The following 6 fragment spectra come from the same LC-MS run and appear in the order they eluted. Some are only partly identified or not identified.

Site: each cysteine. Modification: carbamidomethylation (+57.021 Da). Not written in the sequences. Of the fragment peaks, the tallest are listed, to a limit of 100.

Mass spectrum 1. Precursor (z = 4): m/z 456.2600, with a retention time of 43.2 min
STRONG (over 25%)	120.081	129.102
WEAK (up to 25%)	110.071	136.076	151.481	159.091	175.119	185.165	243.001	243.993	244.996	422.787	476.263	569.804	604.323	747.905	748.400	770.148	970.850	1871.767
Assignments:
175.119	y_1
476.263	y_4
604.323	y_5
569.804	y_10++
747.905	y_13++
120.081	imm(F)
748.400	y_13++ isotope
Interpretation: VQVKLDTGKTFQAVMR picked at isotope +1 - good, 90%
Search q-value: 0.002
Order not shown by the fragments: V1-V3, K4-D6, T7-F11, A13-M15

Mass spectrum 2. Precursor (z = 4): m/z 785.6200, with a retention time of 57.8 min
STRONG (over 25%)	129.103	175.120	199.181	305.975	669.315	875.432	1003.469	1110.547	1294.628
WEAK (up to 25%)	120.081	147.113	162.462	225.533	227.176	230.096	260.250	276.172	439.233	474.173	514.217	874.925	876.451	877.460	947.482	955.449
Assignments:
175.120	y_1
876.451	y_7
947.482	y_8
1110.547	y_9
874.925	y_14++
1003.469	y_16++
669.315	y_16+++
227.176	b_2
199.181	a_2
276.172	internal-FK
439.233	internal-FKY
120.081	imm(F)
875.432	y_14++ isotope
877.460	y_7 isotope
Interpretation: LIQNM(+15.99)DATTEPCTDFFKYACGGWLKR picked at isotope +1 - fair, 80% / LIQN(+0.98)M(+15.99)DATTEPCTDFFKYACGGWLKR - speculative, 5% / another sequence or form - speculative, 15%

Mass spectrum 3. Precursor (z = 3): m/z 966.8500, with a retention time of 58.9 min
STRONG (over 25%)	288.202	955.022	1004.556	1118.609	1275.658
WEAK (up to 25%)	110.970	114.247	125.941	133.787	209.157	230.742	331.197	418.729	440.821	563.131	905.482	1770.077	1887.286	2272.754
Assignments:
288.202	y_2
905.482	y_17++
955.022	y_18++
1004.556	y_19++
1118.609	y_21++
1275.658	y_24++
Interpretation: M(+15.99)SINAEEVVVGDLVEVKGGDRIPADLR picked at isotope +1 - tentative, 60% / another sequence or form - tentative, 40%

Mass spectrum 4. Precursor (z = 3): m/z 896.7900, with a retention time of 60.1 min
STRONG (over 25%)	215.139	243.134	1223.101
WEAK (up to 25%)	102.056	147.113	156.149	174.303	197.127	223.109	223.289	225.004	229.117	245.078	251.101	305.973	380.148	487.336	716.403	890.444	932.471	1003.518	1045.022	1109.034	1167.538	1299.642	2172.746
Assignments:
147.113	y_1
487.336	y_4
716.403	y_6
932.471	y_8
1003.518	y_9
1223.101	y_21++
243.134	b_2
102.056	a_1
215.139	a_2
890.444	p-H2O+++
229.117	internal-LD
245.078	internal-DE
Interpretation: EILDESLRLLDEEEATDNDLRAK picked at isotope +1 - good, 90%
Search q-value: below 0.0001
Order not shown by the fragments: E1-I2, L3-E14, T16-D17, N18-D19, L20-A22

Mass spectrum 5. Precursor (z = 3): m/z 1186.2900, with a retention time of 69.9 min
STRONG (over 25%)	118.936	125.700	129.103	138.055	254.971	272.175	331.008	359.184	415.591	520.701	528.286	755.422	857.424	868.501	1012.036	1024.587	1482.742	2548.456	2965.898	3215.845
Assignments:
528.286	y_5
755.422	y_8
868.501	y_9
1024.587	y_11
272.175	a_2
Interpretation: WIEEEAVKGGYDVEIKNITDELGVLGVAGPQAR picked at isotope +1 - tentative, 55% / WIEEEAVKGGYDVEIKN(+0.98)ITDELGVLGVAGPQAR - speculative, 5% / another sequence or form - tentative, 40%

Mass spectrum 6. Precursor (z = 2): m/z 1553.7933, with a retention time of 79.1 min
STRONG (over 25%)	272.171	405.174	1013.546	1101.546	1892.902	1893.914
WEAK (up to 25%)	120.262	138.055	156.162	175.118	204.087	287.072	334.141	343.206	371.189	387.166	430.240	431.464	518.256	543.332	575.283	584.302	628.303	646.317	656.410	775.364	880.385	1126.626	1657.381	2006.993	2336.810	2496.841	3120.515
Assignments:
175.118	y_1
272.171	y_2
343.206	y_3
430.240	y_4
543.332	y_5
656.410	y_6
1013.546	y_9
1126.626	y_10
1892.902	y_16
334.141	b_2
405.174	b_3
518.256	b_4
575.283	b_5
646.317	b_6
775.364	b_7
1101.546	b_10
387.166	b_3-H2O
628.303	b_6-H2O
371.189	internal-LGAE
1893.914	y_16 isotope
Interpretation: (+42.01)-YQALGAELNVLPFCSQFIPMEIISAPR - good, 90%
Mass error: +1.7 ppm
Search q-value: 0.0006
Order not shown by the fragments: Y1-Q2, L8-V10, P12-F17, P19-E21

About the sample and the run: The analysed material came from Homo sapiens. The sample: run type: fraction series; material: kidney cortex biopsy, pooled; fraction: gel slice 08. The digest was prepared with trypsin. Data acquired on Q Exactive HF.